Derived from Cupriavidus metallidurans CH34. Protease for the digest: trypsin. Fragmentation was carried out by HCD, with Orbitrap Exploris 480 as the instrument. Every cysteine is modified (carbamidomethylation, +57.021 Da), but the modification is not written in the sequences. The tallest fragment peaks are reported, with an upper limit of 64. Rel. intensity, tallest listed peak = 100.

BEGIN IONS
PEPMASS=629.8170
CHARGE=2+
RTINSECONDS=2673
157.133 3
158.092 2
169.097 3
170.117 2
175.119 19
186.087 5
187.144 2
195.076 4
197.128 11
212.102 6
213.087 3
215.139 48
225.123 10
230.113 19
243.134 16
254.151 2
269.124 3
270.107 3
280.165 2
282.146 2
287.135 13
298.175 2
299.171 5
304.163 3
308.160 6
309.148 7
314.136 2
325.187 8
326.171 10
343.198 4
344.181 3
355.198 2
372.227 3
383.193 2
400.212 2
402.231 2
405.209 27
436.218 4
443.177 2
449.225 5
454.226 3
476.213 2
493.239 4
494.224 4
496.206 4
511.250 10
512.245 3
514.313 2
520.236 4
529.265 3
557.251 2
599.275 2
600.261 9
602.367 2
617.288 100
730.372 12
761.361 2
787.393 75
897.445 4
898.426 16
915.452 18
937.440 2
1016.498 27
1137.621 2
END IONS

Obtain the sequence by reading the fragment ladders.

Precursor (2+) at m/z 629.8170: neutral mass 1257.619 Da.

The y series is read from the C-terminus and starts from water plus a proton (19.018):
y1 175.119: +156.101 = R
y2 304.163: +129.044 = E
y3 405.209: +101.046 = T
y4 520.236: +115.027 = D
y5 617.288: +97.052 = P
y6 730.372: +113.084 = L/I
y7 787.393: +57.021 = G
y8 915.452: +128.059 = Q
y9 1016.498: +101.046 = T
Final y -> MH+: 242.13 = a gap (could be E + L/I, or K + N, in either order)

The b ions, taken from the N-terminus, build up from a proton (1.007):
b2 243.134: +242.127 = a gap (could be E + L/I, or K + N, in either order)
b3 344.181: +101.047 = T
b5 529.265: +185.084 = a gap (could be A + N, or G + Q, in either order)

Sequence with mass gaps: (242.127 Da)TQGLPDTER. L = Leu or Ile.

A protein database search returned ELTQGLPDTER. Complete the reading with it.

242.127: EL, 242.127 by calculation
The peptide's calculated mass is 1257.620 Da.

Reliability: 99%
Peaks accounted for:
ion	m/z
y1-NH3	158.09
y1	175.12
internal QG	186.09
internal TQ-H2O	212.10
internal PD	213.09
a2	215.14
b2-H2O	225.12
internal TQ	230.11
b2	243.13
y2-NH3	287.14
internal QGL	299.17
y2	304.16
y5 2+	309.15
internal PDT	314.14
internal LTQ-H2O	325.19
b3-H2O	326.17
internal LTQ	343.20
b3	344.18
internal GLPD	383.19
y3	405.21
internal PDTE	443.18
y8-H2O 2+	449.23
b4-H2O	454.23
b5-H2O	511.25
y4	520.24
b5	529.27
y5-H2O	599.28
y5-NH3	600.26
y5	617.29
y6	730.37
y7	787.39
y8-H2O	897.45
y8-NH3	898.43
y8	915.45
y9	1016.50